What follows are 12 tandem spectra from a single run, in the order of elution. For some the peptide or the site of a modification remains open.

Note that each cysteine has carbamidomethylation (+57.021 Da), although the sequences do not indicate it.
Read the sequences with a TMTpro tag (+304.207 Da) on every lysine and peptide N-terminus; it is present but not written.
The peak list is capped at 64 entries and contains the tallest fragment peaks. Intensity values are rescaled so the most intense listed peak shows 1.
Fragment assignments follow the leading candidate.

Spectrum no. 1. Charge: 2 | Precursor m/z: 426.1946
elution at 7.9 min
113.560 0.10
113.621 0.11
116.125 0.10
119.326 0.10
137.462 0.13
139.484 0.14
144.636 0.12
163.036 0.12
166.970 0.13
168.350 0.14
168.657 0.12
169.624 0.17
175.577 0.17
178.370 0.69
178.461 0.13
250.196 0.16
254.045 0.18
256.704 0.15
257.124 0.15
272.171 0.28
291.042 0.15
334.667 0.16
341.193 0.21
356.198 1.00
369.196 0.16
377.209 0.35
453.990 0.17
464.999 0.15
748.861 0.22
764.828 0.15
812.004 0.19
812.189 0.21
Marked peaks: nothing assigned
Rank 1: none found

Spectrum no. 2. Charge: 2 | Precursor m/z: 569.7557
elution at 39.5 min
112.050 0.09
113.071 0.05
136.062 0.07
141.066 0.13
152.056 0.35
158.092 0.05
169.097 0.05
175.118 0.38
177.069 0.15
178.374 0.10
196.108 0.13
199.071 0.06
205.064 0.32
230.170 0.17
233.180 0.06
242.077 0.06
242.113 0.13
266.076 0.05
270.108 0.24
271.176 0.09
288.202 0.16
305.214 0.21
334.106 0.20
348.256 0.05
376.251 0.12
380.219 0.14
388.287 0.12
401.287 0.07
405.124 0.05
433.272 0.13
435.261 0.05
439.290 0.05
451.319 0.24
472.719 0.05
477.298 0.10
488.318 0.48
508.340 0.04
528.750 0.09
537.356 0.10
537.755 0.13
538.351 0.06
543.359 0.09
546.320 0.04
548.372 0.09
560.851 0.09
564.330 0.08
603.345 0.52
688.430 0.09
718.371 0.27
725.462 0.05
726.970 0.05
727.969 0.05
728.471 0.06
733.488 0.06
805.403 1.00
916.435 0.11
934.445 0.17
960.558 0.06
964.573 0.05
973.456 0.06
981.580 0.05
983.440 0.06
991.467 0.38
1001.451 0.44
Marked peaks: nothing assigned
Rank 1: unknown

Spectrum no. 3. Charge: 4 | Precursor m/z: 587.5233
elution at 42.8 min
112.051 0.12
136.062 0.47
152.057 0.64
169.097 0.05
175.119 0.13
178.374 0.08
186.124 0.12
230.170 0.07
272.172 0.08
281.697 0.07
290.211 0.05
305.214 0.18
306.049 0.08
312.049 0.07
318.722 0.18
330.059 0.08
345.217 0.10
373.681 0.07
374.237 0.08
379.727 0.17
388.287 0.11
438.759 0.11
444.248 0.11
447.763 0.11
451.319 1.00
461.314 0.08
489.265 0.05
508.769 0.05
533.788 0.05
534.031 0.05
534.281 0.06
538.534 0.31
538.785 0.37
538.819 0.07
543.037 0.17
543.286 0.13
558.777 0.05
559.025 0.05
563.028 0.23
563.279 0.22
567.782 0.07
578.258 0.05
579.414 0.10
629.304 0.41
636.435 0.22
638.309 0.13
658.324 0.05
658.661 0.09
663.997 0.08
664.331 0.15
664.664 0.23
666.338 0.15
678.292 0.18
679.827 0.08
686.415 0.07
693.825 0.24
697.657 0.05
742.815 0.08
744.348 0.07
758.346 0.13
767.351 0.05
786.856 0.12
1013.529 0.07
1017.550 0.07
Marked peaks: nothing assigned
Rank 1: no reliable match

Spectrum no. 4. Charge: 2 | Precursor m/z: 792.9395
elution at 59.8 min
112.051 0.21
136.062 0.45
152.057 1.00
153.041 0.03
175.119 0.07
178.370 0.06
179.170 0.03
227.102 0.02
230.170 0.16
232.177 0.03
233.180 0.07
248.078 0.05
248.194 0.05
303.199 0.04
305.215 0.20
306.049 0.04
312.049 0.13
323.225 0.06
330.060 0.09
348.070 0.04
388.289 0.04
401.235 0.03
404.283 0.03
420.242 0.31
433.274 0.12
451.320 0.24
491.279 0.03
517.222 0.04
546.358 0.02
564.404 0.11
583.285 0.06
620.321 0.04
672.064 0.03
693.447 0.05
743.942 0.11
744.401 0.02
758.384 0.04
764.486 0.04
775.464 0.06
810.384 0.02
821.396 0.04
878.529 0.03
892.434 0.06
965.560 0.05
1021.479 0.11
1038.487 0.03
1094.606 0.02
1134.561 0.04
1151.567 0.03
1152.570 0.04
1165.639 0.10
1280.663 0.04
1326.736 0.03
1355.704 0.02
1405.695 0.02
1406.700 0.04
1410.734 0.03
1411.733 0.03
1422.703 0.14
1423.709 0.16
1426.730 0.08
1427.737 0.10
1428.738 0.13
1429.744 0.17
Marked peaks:
451.320 y(1)
564.404 y(2)
1094.606 y(6)
1165.639 y(7)
420.242 b(1)
491.279 b(2)
1021.479 b(6)
1134.561 b(7)
305.215 intact tag
Rank 1: DAFMDHLK
Match probability: 35%
Apparently also in the isolation window: QLTQPETSYGR/2 at m/z 792.42, with y(1) 175.119, b(2) 546.358, y(5) 583.285, b(4) 775.464, y(9) 1038.487, y(10) 1151.567

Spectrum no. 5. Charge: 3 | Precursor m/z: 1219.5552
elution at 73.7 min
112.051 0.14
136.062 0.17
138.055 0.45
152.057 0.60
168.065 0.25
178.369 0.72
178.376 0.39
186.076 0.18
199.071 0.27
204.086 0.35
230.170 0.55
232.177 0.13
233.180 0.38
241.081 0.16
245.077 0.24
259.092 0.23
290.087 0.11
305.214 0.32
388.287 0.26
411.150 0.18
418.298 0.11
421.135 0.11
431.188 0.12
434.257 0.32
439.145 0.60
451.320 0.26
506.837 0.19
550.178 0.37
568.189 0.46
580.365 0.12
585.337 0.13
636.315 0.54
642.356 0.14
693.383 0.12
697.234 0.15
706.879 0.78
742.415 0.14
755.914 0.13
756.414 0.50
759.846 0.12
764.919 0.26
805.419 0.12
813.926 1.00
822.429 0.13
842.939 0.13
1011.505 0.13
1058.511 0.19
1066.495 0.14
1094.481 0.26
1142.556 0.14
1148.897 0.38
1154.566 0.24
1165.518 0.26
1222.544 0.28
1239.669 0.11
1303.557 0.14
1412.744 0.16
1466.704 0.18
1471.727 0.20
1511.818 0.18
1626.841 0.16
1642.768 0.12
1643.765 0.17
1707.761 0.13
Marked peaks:
434.257 b(1)
636.315 b(3)
585.337 b(5)++
642.356 b(6)++
1412.744 b(7)
706.879 b(7)++
1511.818 b(8)
756.414 b(8)++
431.188 y(4)-H3PO4
305.214 intact tag
Rank 1: ESDTKNEVNGTSEDIKS(ph)EGDTQS(ph)N
Match probability: 25%
Lower-ranked matches: ESDTKNEVNGTS(ph)EDIKSEGDTQS(ph)N, probability 20%; ESDTKNEVNGT(ph)SEDIKSEGDTQS(ph)N, probability 10%; ESDTKNEVNGTSEDIKS(ph)EGDT(ph)QSN, probability 10%
Localization is not certain.

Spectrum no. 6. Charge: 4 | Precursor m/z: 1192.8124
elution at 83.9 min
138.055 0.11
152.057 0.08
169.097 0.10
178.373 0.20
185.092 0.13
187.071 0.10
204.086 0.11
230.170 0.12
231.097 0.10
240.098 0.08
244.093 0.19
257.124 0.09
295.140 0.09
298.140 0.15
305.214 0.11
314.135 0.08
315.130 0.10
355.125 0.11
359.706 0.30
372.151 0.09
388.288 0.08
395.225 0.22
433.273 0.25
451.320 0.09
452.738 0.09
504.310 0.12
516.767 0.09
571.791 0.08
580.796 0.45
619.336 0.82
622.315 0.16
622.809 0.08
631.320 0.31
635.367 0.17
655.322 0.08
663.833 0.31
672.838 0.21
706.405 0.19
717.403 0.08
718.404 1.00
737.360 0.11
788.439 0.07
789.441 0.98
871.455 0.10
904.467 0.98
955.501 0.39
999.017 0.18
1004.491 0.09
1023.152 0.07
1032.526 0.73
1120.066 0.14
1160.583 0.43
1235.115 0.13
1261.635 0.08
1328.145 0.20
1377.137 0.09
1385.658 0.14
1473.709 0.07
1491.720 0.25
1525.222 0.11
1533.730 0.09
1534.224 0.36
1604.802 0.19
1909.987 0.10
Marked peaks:
1004.491 y(12)++
1377.137 y(19)++
433.273 b(1)
504.310 b(2)
619.336 b(3)
718.404 b(4)
789.441 b(5)
904.467 b(6)
1032.526 b(7)
1160.583 b(8)
1261.635 b(9)
1491.720 b(11)
1604.802 b(12)
635.367 y(3)-H3PO4
706.405 y(4)-H3PO4
871.455 y(10)-H3PO4++
1909.987 y(12)-H3PO4
955.501 y(12)-H3PO4++
999.017 y(13)-H3PO4++
1120.066 y(15)-H3PO4++
1235.115 y(17)-H3PO4++
1328.145 y(19)-H3PO4++
1533.730 y(23)-H3PO4++
1473.709 b(11)-H2O
169.097 int. PA
185.092 int. SP
187.071 int. AD
231.097 int. TE
244.093 int. DQ
257.124 int. QQ
298.140 int. PAE
315.130 int. ADQ
372.151 int. DQQ
305.214 intact tag
Rank 1: QADVADQQTTELPAENGETENQSPASEEEKEAKS(ph)D
Match probability: 98%
Chemical formula: C175[13C]21H315N46[15N]6O82P
Explained intensity: 67%

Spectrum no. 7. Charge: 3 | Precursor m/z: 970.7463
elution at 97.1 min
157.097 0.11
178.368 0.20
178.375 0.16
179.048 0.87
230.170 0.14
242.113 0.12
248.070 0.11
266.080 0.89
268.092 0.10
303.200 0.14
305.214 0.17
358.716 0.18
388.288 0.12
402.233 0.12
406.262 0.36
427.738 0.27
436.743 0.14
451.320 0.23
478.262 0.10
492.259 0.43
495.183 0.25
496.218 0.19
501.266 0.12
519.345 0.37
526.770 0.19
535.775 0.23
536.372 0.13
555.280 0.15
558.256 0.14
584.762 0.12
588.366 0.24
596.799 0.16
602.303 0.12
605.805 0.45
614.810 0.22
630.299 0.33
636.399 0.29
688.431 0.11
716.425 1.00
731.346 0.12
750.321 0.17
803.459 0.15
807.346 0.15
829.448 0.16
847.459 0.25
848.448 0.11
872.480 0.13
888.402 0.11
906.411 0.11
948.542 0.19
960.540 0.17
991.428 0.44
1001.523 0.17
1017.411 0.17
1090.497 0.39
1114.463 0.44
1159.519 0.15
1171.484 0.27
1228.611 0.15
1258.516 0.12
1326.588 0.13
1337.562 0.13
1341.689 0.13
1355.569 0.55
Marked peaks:
179.048 y(1)
266.080 y(2)
1017.411 y(9)
1114.463 y(10)
1171.484 y(11)
1258.516 y(12)
1355.569 y(13)
406.262 b(1)
519.345 b(2)
248.070 y(2)-H2O
1337.562 y(13)-H2O
588.366 b(3)-H3PO4
716.425 b(4)-H3PO4
803.459 b(5)-H3PO4
242.113 int. PSG
305.214 intact tag
Rank 1: TLS(ph)QSS(ph)ESGTLPSGPPGHTMEVSC
Match probability: 50%
Lower-ranked matches: TLS(ph)QSSES(ph)GTLPSGPPGHTMEVSC, probability 25%; TLS(ph)QSSESGT(ph)LPSGPPGHTMEVSC, probability 15%
Localization is not certain.

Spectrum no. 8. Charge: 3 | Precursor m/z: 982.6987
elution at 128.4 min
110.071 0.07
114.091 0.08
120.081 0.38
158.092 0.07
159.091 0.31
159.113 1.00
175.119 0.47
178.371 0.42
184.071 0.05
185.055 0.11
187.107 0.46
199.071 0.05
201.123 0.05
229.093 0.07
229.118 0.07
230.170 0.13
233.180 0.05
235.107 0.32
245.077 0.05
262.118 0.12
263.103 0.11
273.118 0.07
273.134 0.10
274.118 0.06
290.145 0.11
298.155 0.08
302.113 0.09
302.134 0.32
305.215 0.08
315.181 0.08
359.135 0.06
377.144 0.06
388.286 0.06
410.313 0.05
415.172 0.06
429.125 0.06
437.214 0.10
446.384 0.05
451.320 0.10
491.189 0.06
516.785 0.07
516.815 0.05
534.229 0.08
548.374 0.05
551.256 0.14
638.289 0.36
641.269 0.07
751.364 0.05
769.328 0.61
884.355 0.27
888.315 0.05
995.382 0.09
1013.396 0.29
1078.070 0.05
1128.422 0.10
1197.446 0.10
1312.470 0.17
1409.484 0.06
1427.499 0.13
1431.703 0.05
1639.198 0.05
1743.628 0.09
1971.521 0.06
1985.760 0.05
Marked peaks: nothing assigned
Rank 1: no reliable match

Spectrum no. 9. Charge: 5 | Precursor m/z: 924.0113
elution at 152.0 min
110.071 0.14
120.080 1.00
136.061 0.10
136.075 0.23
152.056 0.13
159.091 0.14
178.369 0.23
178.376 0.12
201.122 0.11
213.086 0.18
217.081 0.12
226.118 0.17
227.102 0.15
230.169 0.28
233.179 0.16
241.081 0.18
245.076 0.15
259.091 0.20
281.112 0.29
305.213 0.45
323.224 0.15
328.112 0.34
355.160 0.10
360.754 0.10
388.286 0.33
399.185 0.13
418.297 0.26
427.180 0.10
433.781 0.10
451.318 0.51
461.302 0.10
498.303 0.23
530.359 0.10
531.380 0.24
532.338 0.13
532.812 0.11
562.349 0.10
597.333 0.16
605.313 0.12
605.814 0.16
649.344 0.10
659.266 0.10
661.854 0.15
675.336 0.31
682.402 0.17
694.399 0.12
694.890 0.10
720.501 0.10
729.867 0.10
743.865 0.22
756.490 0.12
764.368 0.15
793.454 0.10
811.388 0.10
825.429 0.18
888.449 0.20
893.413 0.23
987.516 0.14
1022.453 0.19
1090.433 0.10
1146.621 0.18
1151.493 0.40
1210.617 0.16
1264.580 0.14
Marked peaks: nothing assigned
Rank 1: none found

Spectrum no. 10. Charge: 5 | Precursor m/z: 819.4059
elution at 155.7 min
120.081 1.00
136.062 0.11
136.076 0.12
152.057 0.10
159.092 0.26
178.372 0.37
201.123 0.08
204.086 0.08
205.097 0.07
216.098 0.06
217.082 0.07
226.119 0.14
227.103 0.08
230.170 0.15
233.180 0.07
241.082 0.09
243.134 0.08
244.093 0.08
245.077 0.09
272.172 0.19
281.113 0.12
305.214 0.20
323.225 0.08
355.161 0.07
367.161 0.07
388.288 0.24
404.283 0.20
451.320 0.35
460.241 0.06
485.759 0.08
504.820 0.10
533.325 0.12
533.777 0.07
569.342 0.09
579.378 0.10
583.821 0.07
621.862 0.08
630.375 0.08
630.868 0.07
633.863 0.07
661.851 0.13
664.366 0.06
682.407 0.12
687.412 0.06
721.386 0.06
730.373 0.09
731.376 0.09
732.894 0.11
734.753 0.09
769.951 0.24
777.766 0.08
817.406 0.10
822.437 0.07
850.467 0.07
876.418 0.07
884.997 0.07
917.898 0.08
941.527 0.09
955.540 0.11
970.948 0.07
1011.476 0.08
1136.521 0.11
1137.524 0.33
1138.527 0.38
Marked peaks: nothing assigned
Rank 1: no confident match

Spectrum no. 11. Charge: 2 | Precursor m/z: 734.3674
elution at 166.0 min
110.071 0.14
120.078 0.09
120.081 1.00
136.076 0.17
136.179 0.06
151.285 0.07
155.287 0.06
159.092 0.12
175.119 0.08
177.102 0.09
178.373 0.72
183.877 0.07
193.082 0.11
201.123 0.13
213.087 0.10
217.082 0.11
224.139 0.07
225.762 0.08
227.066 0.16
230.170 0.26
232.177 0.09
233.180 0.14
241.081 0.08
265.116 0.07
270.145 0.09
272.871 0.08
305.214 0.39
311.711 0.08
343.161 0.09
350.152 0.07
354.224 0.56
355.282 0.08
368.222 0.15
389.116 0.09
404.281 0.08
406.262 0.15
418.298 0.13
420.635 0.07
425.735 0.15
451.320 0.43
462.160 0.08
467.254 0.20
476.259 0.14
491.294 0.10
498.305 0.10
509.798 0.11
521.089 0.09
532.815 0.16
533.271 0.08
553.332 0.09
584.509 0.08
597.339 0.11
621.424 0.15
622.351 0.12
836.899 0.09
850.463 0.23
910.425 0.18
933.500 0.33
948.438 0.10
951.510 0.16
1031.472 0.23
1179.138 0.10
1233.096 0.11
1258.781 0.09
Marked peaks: nothing assigned
Rank 1: no reliable match

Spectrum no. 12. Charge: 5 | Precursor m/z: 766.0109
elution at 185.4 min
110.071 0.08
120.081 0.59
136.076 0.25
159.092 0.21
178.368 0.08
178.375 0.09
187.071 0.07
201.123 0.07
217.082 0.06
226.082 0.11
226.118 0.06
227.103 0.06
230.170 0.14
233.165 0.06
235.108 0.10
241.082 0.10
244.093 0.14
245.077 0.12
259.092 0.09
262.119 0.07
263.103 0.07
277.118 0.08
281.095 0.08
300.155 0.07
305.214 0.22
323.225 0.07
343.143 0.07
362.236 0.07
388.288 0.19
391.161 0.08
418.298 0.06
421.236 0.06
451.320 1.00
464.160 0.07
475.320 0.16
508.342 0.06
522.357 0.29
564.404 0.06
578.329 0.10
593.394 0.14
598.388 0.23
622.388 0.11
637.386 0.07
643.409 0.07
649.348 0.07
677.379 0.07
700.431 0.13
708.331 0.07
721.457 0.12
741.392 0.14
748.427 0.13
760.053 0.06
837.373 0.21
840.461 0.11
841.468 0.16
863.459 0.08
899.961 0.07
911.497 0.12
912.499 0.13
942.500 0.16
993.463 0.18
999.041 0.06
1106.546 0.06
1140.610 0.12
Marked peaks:
451.320 y(1)
522.357 y(2)
593.394 y(3)
362.236 b(1)
475.320 b(2)
700.431 b(4)
942.500 b(16)++
999.041 b(17)++
391.161 int. FNE
110.071 imm H
120.081 imm F
136.076 imm Y
305.214 intact tag
Rank 1: GLPQLGTLGAGNHYAEIQVVDEIFNEYAAK
Match probability: 90%
Chemical formula: C161[13C]14H271N39[15N]4O52
Explained intensity: 39%
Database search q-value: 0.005

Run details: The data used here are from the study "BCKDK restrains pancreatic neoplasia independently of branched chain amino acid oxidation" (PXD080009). Species: Mus musculus. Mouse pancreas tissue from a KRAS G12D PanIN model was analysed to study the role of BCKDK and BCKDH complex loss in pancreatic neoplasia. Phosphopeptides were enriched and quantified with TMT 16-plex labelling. The sample: material: pancreas tissue; extract: phosphopeptide enrichment (Fe-NTA). Proteins were subjected to digestion with trypsin. Instrument used: Orbitrap Fusion Lumos. Fragmentation used: HCD.